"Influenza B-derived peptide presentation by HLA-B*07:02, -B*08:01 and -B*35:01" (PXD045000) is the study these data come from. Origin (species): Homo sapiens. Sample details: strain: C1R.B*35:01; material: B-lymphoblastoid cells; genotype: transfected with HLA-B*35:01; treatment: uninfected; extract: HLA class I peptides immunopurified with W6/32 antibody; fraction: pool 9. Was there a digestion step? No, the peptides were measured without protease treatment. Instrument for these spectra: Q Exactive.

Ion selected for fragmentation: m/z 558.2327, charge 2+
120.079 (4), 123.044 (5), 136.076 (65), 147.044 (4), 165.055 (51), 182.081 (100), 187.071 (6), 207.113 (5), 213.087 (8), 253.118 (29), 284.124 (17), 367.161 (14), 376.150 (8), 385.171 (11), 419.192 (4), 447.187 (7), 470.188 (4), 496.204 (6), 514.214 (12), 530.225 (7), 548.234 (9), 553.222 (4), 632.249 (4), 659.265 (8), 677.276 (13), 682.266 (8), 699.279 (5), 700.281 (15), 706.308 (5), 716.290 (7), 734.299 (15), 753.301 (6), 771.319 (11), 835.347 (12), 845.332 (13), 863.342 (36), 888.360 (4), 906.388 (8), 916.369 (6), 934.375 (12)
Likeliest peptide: YPDATEGEAY
Chance of being right: 0.90
Next best: PYDATEGEAY, probability 0.10
The peaks leave doubt about the order of one residue pair.
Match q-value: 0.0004; Protein match: Intermembrane lipid transfer protein VPS13C (VPS13C, Q709C8)
Fragment ions for the leading candidate:
136.076  Y immonium
182.081  y1+
187.071  int. DA
213.087  int. PD
253.118  y2+
284.124  int. PDA
376.150  b3+
385.171  int. PDAT
419.192  a4+
447.187  b4+
514.214  int. PDATE
530.225  b5-H2O+
548.234  b5+
659.265  b6-H2O+
677.276  b6+
706.308  a7+
716.290  b7-H2O+
734.299  b7+
835.347  a8+
845.332  b8-H2O+
863.342  b8+
906.388  a9+
916.369  b9-H2O+
934.375  b9+